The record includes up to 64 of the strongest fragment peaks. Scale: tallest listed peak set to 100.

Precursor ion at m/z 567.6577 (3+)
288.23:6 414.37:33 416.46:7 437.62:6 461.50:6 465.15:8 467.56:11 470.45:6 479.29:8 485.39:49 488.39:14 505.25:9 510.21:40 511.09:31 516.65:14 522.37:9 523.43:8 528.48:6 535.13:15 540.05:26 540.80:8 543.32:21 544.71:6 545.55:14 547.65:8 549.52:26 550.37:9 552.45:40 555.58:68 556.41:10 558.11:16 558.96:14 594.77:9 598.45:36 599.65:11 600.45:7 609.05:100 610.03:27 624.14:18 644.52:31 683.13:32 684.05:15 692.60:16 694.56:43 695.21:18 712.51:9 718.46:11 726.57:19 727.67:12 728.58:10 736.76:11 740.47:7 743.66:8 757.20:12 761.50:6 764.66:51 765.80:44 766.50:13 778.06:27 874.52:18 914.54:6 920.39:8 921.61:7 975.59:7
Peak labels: 414.37 y4 | 485.39 y5 | 598.45 y6 | 726.57 y7 | 692.60 y13 2+ | 761.50 b7 | 874.52 b8 | 975.59 b9 | 488.39 b9 2+ | 552.45 b10 2+ | 609.05 b11 2+ | 644.52 b12 2+ | 778.06 b15 2+ | 479.29 b9-H2O 2+ | 599.65 y6 iso1 | 727.67 y7 iso1
Top hit: GLFGKEEITQIAPAVK
Estimated probability: 0.99
Modified residues: none; Chemical formula: C78H129N19O23; Mass error: +0.2 ppm; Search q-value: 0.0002; Observed mass: 1699.951 Da; Residues the ladder does not order: G1-F3, G4-E7, P13-V15

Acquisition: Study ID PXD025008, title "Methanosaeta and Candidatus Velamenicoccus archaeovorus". Differential ultracentrifugation (10 000 S and 100 S), protein extraction, SDS-PAGE with 10 slices per lane, in-gel trypsin digestion, C18 ZipTip cleanup, Easy-nLC II nano-HPLC with LTQ Orbitrap Velos MS/MS. Sample details: run type: fraction series; organism: Methanosaeta and Candidatus Velamenicoccus archaeovorus (enrichment culture); material: cells; medium: methanogenic medium with limonene as carbon source; extract: 10 000 S pellet (10kS cells); fraction: gel slice 01. Cleavage enzyme: trypsin. Recorded with CID fragmentation (instrument: LTQ Orbitrap Velos). Fragment tolerance: 0.5 m/z.